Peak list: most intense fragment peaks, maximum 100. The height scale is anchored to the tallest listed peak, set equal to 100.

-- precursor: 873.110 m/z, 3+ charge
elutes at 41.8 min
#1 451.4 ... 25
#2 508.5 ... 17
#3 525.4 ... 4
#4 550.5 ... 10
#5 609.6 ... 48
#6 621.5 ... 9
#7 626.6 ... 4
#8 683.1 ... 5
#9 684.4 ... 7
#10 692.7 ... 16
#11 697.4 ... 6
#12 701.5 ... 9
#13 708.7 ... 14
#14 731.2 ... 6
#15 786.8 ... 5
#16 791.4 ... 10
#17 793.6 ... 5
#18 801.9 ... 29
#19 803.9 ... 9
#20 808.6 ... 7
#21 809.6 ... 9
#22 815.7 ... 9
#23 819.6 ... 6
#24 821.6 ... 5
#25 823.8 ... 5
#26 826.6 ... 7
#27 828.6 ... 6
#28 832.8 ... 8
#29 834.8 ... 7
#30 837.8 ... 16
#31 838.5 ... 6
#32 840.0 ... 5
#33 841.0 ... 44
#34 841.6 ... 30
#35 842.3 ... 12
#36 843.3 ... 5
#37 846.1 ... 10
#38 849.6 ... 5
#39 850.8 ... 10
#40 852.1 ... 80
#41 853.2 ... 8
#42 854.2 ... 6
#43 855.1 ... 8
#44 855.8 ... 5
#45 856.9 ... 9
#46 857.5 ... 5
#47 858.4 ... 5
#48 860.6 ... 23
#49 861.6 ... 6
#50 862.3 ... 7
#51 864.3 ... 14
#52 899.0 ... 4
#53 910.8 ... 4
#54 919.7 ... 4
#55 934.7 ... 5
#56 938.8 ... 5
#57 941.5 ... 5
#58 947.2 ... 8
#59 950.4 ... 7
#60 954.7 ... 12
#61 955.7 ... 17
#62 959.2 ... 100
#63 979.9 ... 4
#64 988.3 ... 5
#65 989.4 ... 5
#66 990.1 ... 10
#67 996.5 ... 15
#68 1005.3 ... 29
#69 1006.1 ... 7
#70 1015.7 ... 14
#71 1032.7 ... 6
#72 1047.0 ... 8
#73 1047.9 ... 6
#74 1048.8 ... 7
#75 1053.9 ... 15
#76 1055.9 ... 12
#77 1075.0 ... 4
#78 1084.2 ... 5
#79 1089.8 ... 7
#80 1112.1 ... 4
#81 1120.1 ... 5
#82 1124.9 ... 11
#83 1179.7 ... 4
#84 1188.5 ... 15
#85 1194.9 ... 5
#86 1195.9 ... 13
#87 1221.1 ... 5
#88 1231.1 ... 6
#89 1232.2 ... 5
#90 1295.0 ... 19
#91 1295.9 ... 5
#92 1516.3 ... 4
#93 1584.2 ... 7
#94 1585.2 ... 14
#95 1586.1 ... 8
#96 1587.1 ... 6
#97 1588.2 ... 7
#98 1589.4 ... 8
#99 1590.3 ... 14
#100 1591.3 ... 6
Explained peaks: y1 +K(tmtpro) at 451.4, y2 +G at 508.5, y3 +T at 609.6, y4 +V at 708.7, y5 +L at 821.6, y7 +PN at 1032.7, y8 +G at 1089.8, y15^2 at 910.8, y16^2 +P at 959.2, y20^2 at 1188.5, b6 at 701.5, b15^2 at 793.6, b16^2 +P at 842.3, b17^2 +N at 899.0, b18^2 +L at 955.7, b19^2 +V at 1005.3, b20^2 +T at 1055.9, b21^2 +G at 1084.2, b6-NH3 at 684.4, y17^2 or y7-NH3 at 1015.7
Plausible peptides: {"NQGC(cam)QLPGSSHSFQGPNLVTGK(tmtpro)": "99%"}
Modifications: carbamidomethylation on C4 and a TMTpro tag on K22
Elemental formula: C105[13C]7H178N32[15N]2O36S
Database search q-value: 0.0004
From protein: RNA polymerase II-associated protein 1 (RPAP1, Q9BWH6)
Location: 192-213
Order not fixed by the main ion series: N1-Q2, G3-L6, G8-Q14

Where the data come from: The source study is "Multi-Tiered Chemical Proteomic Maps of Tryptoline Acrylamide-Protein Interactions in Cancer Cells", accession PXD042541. Taxon: Homo sapiens. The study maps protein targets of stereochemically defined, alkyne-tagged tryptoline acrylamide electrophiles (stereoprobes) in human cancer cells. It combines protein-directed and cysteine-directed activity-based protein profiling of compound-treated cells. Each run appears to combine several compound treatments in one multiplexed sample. The sample: strain: Ramos; material: cells. Proteins were cut into peptides with trypsin. The spectra were recorded with CID fragmentation. Fragment m/z values are accurate only to about 0.5.